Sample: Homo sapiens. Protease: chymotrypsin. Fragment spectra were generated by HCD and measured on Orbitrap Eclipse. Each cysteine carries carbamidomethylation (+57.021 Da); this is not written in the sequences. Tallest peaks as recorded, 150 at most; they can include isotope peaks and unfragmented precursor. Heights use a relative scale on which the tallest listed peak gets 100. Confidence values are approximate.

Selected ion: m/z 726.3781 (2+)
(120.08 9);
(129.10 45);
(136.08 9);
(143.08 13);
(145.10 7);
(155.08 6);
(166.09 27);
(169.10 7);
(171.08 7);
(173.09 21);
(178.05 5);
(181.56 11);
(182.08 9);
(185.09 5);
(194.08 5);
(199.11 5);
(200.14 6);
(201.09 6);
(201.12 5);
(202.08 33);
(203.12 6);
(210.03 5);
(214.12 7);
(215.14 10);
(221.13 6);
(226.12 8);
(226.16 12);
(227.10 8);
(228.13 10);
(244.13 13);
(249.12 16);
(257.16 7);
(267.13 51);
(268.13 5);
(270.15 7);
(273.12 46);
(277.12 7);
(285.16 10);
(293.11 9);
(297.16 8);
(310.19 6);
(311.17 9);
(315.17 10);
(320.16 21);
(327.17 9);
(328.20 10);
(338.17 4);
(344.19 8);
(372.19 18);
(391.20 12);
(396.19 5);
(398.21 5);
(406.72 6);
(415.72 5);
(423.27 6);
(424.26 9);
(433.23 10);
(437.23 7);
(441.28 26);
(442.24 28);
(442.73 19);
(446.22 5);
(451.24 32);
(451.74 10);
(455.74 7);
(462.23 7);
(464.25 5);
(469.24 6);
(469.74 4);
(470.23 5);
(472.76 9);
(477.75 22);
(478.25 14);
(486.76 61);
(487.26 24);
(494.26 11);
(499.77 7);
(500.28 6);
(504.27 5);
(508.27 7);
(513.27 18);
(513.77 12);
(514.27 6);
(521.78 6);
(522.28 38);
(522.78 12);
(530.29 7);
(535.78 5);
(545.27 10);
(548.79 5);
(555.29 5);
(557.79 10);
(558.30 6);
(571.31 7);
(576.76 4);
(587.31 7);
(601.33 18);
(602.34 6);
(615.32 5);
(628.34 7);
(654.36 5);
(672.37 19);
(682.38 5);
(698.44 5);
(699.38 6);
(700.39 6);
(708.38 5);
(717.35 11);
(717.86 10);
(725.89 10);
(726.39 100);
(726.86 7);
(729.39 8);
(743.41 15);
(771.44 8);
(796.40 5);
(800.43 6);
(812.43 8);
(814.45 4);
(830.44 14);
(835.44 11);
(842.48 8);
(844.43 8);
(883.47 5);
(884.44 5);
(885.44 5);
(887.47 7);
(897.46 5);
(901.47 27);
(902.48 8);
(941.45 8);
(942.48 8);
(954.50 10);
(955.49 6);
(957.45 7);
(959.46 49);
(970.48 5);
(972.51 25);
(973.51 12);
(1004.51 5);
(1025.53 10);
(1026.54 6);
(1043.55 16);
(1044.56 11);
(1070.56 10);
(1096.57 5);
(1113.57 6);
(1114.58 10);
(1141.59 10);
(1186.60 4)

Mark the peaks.
166.09 -> y1 +F; 267.13 -> y2 +T; 338.17 -> y3 +A; 202.08 -> b2 +SN; 273.12 -> b3 +A; 372.19 -> b4 +V; 500.28 -> b5 +K; 628.34 -> b6 +Q; 729.39 -> b7 +T; 830.44 -> b8 +T; 415.72 -> b8++; 901.47 -> b9 +A; 451.24 -> b9++; 972.51 -> b10 +A; 486.76 -> b10++; 1043.55 -> b11 +A; 522.28 -> b11++; 1114.58 -> b12 +A; 557.79 -> b12++; 249.12 -> y2-H2O; 320.16 -> y3-H2O; 391.20 -> y4-H2O; 462.23 -> y5-H2O; 812.43 -> b8-H2O; 406.72 -> b8-H2O++; 883.47 -> b9-H2O; 884.44 -> b9-NH3; 442.24 -> b9-H2O++; 954.50 -> b10-H2O; 955.49 -> b10-NH3; 477.75 -> b10-H2O++; 1025.53 -> b11-H2O; 513.27 -> b11-H2O++; 1096.57 -> b12-H2O; 548.79 -> b12-H2O++; 344.19 -> a4; 143.08 -> internal AA; 145.10 -> internal TA-CO; 155.08 -> internal TA-H2O; 173.09 -> internal TA; 214.12 -> internal AAA; 226.12 -> internal TAA-H2O; 244.13 -> internal TAA; 257.16 -> internal KQ; 285.16 -> internal NAV; 315.17 -> internal TAAA; 120.08 -> Imm-F; 442.73 -> b9-H2O++ iso1; 451.74 -> b9++ iso1; 487.26 -> b10++ iso1; 513.77 -> b11-H2O++ iso1; 514.27 -> b11-H2O++ iso2; 522.78 -> b11++ iso1; 558.30 -> b12++ iso1; 885.44 -> b9-NH3 iso1; 902.48 -> b9 iso1; 973.51 -> b10 iso1; 1026.54 -> b11-H2O iso1; 1044.56 -> b11 iso1

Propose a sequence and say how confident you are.
SNAVKQTTAAAAATF (very strong, 99%)

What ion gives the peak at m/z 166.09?
The ion observed at m/z 166.09 is y1. It represents the last residue (F), charge 1+.

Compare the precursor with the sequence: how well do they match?
Theoretical m/z 726.3781; mass error 0.0 ppm.

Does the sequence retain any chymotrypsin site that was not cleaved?
Missed cleavages: none.